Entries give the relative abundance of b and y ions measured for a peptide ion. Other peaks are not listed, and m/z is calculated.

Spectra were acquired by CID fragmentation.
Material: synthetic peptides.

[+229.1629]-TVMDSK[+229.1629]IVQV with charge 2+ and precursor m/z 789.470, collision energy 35
331.218 50 b1
430.286 80 b2
560.825 220 b6(2+)
561.327 160 b3
617.367 619 b7(2+)
666.902 959 b8(2+)
676.354 599 b4
730.931 999 b9(2+)
763.386 30 b5
815.555 30 y5
902.587 500 y6
1017.614 70 y7
1120.644 30 b6
1148.655 110 y8
1233.728 40 b7
1247.723 70 y9
1332.796 40 b8

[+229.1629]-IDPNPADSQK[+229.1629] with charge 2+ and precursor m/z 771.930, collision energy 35
343.254 70 b1
376.276 50 y1
437.745 10 y6(2+)
458.281 839 b2
504.334 20 y2
591.366 559 y3
669.377 80 b4
706.393 40 y4
837.467 20 b6
874.483 140 y6
952.494 470 b7
988.526 20 y7
1085.579 999 y8
1167.584 20 b9
1200.606 100 y9

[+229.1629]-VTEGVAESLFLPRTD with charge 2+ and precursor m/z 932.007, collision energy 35
329.239 340 b1
391.194 20 y3
430.286 250 b2
431.245 50 y7(2+)
488.246 559 y4
539.282 10 y9(2+)
559.329 539 b3
601.330 360 y5
616.350 529 b4
652.846 30 y12(2+)
715.419 839 b5
717.367 70 y13(2+)
748.399 380 y6
767.891 40 y14(2+)
786.456 629 b6
814.964 579 b13(2+)
861.483 200 y7
865.488 539 b14(2+)
915.498 559 b7
948.515 889 y8
1002.531 320 b8
1077.557 310 y9
1115.615 350 b9
1148.595 749 y10
1247.663 180 y11
1262.683 749 b10
1304.684 999 y12
1375.767 679 b11
1433.727 250 y13
1472.820 10 b12
1534.775 959 y14

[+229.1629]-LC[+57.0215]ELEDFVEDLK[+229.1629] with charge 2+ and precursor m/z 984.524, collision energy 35
343.254 100 b1
376.276 200 y1
489.360 999 y2
490.287 190 y6(2+)
503.285 100 b2
604.387 350 y3
632.328 360 b3
733.429 240 y4
745.412 220 b4
832.498 160 y5
874.454 360 b5
989.481 420 b6
1094.593 260 y7
1136.550 240 b7
1223.636 170 y8
1235.618 250 b8
1336.720 210 y9
1364.661 200 b9
1465.762 70 y10
1479.688 819 b10
1592.771 100 b11
1625.793 150 y11

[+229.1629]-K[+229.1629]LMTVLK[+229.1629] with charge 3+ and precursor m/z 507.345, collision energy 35
294.718 121 y3(2+)
345.242 30 y4(2+)
350.760 227 b2(2+)
376.276 409 y1
410.762 30 y5(2+)
416.280 515 b3(2+)
467.304 484 y6(2+)
489.360 741 y2
516.338 227 b5(2+)
572.880 515 b6(2+)
587.428 76 b1
588.428 999 y3
689.476 272 y4
700.512 15 b2
820.516 91 y5
831.553 45 b3
932.600 30 b4
933.600 61 y6
1031.669 15 b5
1144.753 30 b6

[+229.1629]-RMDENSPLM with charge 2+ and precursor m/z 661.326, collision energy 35
263.142 40 y2
360.195 170 y3
381.194 50 b4(2+)
386.271 30 b1
438.216 100 b5(2+)
447.227 80 y4
481.732 210 b6(2+)
517.312 20 b2
530.258 490 b7(2+)
561.270 30 y5
586.800 999 b8(2+)
632.339 500 b3
690.313 20 y6
761.381 60 b4
875.424 80 b5
936.380 20 y8
962.456 200 b6
1172.593 40 b8

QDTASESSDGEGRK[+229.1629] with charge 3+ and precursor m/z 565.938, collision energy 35
244.093 55 b2
295.203 89 y3(2+)
376.276 33 y1
388.235 322 y5(2+)
416.178 44 b4
445.748 89 y6(2+)
489.264 144 y7(2+)
503.210 33 b5
532.780 888 y8(2+)
589.398 22 y3
597.302 622 y9(2+)
632.252 122 b6
640.818 999 y10(2+)
660.769 11 b13(2+)
676.336 266 y11(2+)
718.441 33 y4
719.284 78 b7
726.860 400 y12(2+)
775.462 11 y5
784.373 33 y13(2+)